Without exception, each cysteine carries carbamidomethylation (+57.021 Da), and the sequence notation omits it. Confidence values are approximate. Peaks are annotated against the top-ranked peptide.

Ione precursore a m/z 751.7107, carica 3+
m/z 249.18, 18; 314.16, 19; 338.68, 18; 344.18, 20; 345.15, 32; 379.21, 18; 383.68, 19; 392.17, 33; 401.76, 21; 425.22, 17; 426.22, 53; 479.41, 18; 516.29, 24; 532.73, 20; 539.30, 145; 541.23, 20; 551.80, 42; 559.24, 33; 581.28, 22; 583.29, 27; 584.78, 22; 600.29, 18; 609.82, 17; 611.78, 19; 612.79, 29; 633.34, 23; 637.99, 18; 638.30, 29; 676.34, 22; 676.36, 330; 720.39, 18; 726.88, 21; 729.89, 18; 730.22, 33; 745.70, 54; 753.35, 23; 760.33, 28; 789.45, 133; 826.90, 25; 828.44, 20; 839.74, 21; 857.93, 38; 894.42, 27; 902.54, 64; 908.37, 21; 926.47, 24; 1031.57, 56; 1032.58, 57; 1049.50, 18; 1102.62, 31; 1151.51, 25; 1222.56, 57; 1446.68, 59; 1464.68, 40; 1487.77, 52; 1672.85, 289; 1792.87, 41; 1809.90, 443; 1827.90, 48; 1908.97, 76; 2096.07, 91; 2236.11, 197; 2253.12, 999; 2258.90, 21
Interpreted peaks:
338.68	y5²⁺
345.15	b3
383.68	b7²⁺
426.22	y3
516.29	y8²⁺
539.30	y4
551.80	y9²⁺
581.28	b5
611.78	b12²⁺
638.30	b6
676.36	y5
745.70	p-H2O³⁺
789.45	y6
857.93	b16²⁺
894.42	b8
902.54	y7
1031.57	y8
1032.58	y8 isotope
1102.62	y9
1151.51	b11
1222.56	b12
1446.68	b14-H2O
1464.68	b14
1487.77	y13
1672.85	y15
1792.87	y16-NH3
1809.90	y16
1827.90	b17
1908.97	y17
2253.12	p
Putative peptide: GTWVHGQQEGAAELIHLNHR, secure
Elemental formula: C98H149N33O29
Calculated monoisotopic mass: 2252.1199 Da
Error: -4.3 ppm
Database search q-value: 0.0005
Source protein: Radial spoke head 1 homolog (Rsph1, Q8VIG3)
Position in protein: 139-158
Cleavage: one end was not made by the enzyme

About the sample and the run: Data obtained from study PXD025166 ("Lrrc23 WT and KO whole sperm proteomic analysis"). Sample origin: Mus musculus. Sperm lysed in 6 M urea, methanol-chloroform precipitation, Rapigest, DTT reduction, iodoacetamide alkylation, in-solution trypsin digestion, C18 tip cleanup; nanoLC C18 18-min gradient on timsTOF Pro, positive mode. Conditions of this sample: material: sperm; genotype: wild type; extract: urea lysate, trypsin digest. The peptides come from proteins digested with trypsin. Instrument for these spectra: timsTOF Pro.